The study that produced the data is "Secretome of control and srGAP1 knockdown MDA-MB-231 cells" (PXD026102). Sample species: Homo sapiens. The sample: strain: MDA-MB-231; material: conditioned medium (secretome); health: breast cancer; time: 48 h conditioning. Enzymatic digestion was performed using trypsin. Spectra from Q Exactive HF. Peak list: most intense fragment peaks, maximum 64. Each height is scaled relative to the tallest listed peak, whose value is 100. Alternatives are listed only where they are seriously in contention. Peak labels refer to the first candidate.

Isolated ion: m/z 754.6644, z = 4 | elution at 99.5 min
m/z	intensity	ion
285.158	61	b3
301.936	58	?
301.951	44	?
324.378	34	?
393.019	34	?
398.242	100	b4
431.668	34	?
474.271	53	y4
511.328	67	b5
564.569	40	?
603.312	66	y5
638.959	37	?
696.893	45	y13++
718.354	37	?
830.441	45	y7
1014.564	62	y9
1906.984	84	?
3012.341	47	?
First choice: (+57.02)-IGGILANELSVDEAALHAAVIAINEAIDR, tentative
Measured neutral mass: 3014.628 Da